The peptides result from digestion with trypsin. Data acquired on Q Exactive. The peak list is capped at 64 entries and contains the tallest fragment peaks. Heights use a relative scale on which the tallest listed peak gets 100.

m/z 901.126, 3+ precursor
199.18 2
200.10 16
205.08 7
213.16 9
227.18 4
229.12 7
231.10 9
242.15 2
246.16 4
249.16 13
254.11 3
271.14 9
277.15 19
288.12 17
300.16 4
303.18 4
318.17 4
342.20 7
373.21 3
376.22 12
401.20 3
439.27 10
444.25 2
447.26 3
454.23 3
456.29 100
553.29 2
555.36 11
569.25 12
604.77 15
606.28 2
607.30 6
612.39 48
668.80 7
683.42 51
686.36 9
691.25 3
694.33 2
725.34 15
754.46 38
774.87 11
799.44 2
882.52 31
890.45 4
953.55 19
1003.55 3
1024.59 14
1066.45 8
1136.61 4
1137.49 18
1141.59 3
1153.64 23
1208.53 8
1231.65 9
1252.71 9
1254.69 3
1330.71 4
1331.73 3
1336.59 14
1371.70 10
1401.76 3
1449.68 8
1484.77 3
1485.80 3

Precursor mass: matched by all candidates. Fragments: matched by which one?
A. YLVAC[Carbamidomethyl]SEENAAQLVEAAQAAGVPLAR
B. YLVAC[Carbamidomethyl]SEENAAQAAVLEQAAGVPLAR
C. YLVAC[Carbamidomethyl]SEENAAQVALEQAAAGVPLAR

A, sequence YLVAC[Carbamidomethyl]SEENAAQLVEAAQAAGVPLAR.

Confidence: 99%
Explained peaks: int. AQ 200.10; int. LV 213.16; int. VE 229.12; int. QL 242.15; y2 246.16; a2 249.16; int. AAQ 271.14; b2 277.15; int. VEA 300.16; int. LVE 342.20; b3 376.22; y4-NH3 439.27; b4 447.26; y4 456.29; y5 555.36; b5 607.30; y6 612.39; y7 683.42; b6 694.33; y8 754.46; y9 882.52; y10 953.55; y11 1024.59; b9 1066.45; y12-NH3 1136.61; b10 1137.49; y12 1153.64; b11 1208.53; y13 1252.71; b12 1336.59; b13 1449.68